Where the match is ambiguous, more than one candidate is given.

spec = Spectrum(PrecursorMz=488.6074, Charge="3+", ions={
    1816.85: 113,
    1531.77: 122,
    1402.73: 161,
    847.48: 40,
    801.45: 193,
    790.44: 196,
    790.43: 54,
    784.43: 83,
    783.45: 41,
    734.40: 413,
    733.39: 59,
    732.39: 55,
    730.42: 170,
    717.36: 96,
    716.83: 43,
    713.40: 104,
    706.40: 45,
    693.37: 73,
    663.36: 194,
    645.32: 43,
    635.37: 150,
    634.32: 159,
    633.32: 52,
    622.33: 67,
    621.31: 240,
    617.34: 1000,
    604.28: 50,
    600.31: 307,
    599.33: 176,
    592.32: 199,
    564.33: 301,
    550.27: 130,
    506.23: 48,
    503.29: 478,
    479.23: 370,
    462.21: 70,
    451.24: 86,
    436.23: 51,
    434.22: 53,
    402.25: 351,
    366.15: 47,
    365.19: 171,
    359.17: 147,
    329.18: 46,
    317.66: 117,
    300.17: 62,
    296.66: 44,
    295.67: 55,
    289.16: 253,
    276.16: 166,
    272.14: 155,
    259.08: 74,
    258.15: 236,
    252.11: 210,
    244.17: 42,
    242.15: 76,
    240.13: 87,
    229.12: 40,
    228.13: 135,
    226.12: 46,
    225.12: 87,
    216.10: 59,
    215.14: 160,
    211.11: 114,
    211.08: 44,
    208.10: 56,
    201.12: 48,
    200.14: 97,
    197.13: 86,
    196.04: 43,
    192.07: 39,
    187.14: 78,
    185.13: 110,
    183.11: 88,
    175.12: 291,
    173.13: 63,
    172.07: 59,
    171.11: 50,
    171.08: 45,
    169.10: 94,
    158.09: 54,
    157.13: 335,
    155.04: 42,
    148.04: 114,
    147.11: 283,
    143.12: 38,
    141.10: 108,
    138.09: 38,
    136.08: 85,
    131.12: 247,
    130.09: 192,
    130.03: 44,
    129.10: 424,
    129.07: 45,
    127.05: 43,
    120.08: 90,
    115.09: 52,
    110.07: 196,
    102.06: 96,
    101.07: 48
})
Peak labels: y1 175.12 | y2 289.16 | y3 402.25 | y4 503.29 | y5 617.34 | y6 730.42 | y7 801.45 | b2 228.13 | b3 365.19 | b4 479.23 | b5 592.32 | b5(2+) 296.66 | b6 663.36 | b7 734.40 | b8 847.48 | y1-NH3 158.09 | y2-NH3 272.14 | y5-H2O 599.33 | y5-NH3 600.31 | y5-H2O(2+) 300.17 | y6-NH3 713.40 | y7-H2O 783.45 | y7-NH3 784.43 | b2-NH3 211.11 | b4-NH3 462.21 | b7-NH3 717.36 | a2 200.14 | a4 451.24 | a5 564.33 | a6 635.37 | a7 706.40 | internal IA-CO 157.13 | internal IA 185.13 | internal TL-CO 187.14 | internal TL-H2O 197.13 | internal TL 215.14 | internal NT 216.10 | internal NH 252.11 | internal LNT 329.18 | internal NHN 366.15 | imm(H) 110.07
Top hit: INHNIAALNTLNR
Confidence: 99%
Molecular formula: C62H106N22O19
Monoisotopic mass: 1462.8005 Da
Share of listed intensity explained: 58%
Bonds covered: 11 of 12
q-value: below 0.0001
Stretches of unproven order: I1-N2

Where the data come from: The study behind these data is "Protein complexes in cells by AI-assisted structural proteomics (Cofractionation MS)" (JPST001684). Organism(s): Bacillus subtilis subsp. subtilis str. 168. Sample details: strain: 168. enzyme=trypsin. The experiment used Q Exactive as its mass spectrometer.